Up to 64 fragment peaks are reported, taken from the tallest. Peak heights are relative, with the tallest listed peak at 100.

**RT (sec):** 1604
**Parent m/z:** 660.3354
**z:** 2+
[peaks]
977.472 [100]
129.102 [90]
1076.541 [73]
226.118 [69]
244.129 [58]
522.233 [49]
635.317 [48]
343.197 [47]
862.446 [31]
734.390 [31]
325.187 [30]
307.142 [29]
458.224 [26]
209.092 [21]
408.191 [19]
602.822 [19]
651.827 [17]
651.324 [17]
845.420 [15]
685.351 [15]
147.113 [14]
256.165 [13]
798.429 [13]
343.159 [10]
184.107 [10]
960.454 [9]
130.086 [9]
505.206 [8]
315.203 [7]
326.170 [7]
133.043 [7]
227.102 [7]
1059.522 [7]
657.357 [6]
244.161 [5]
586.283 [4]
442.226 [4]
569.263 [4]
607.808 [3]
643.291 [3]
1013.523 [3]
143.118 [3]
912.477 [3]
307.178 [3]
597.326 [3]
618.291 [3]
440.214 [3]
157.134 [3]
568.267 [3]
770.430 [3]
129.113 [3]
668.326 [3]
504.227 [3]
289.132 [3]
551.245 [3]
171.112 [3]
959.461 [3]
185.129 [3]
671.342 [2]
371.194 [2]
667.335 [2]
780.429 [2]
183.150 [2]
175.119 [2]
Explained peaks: 129.102 is y1-H2O | 130.086 is y1-NH3 | 133.043 is imm. C(cam) | 147.113 is y1 | 226.118 is b2-H2O | 227.102 is b2-NH3 | 244.129 is b2 | 289.132 is y2-H2O | 307.142 is y2 | 315.203 is a3 | 325.187 is b3-H2O | 326.170 is b3-NH3 | 343.159 is internal VDQ | 343.197 is b3 | 408.191 is y3 | 440.214 is b4-H2O | 442.226 is internal VDQV | 458.224 is b4 | 504.227 is y4-H2O | 505.206 is y4-NH3 | 522.233 is y4 | 568.267 is b5-H2O | 586.283 is b5 | 602.822 is y10^2 | 618.291 is y5-NH3 | 635.317 is y5 | 651.324 is precursor-H2O^2 | 651.827 is precursor-NH3^2 | 657.357 is a6 | 667.335 is b6-H2O | 668.326 is b6-NH3 | 685.351 is b6 | 734.390 is y6 | 780.429 is b7-H2O | 798.429 is b7 | 845.420 is y7-NH3 | 862.446 is y7 | 912.477 is b8 | 959.461 is y8-H2O | 960.454 is y8-NH3 | 977.472 is y8 | 1013.523 is b9 | 1059.522 is y9-NH3 | 1076.541 is y9
Rank 1: DKVDQVINTC[Carbamidomethyl]K (firm)
Formula: C54H94N16O20S | Error: +0.9 ppm | Bonds covered: 10 of 10 | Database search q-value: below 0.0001 | Source protein: Putative odorant binding protein 18 (OBP18, G8B1M3) | Neutral mass: 1318.656 Da | Residues the ladder does not order: none

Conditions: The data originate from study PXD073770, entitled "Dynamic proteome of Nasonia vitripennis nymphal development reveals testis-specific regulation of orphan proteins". The biological source of the sample is Nasonia vitripennis. Proteolysis: trypsin. The instrument used was Q Exactive HF.